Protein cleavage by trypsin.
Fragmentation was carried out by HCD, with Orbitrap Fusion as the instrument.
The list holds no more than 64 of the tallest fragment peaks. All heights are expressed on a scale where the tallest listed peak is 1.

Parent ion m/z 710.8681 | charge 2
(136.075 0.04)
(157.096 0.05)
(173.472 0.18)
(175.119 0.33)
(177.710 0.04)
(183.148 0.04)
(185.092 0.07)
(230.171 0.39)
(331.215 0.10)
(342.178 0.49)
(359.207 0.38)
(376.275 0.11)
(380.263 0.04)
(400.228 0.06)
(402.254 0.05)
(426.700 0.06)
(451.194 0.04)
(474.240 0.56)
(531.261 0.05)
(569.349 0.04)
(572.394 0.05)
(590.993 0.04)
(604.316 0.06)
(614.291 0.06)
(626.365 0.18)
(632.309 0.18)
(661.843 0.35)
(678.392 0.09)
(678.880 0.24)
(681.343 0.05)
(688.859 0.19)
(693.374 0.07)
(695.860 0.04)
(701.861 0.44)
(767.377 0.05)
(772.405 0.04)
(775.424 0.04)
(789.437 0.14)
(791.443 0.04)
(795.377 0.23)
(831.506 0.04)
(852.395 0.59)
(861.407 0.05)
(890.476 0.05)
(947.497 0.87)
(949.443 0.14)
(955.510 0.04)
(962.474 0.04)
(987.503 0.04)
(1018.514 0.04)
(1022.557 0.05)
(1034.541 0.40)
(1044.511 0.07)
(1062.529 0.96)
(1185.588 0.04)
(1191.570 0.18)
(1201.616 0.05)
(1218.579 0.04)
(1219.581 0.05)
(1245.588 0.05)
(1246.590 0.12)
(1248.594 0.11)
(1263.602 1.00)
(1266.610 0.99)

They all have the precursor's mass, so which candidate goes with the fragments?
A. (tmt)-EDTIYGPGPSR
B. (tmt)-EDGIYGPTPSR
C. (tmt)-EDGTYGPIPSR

Answer: C ((tmt)-EDGTYGPIPSR).

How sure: very high, 99%
Peak labels: immonium Y at 136.075; int. PS-CO at 157.096; y1 at 175.119; int. PS at 185.092; whole tag at 230.171; a1 at 331.215; y3-NH3 at 342.178; b1 at 359.207; b2 at 474.240; b3 at 531.261; y5 at 569.349; a4 at 604.316; b4-H2O at 614.291; y6 at 626.365; b4 at 632.309; p-H2O 2+ at 701.861; a5 at 767.377; y7-NH3 at 772.405; y7 at 789.437; b5 at 795.377; b6 at 852.395; y8 at 890.476; y9 at 947.497; b7 at 949.443; a8 at 1034.541; b8-H2O at 1044.511; b8 at 1062.529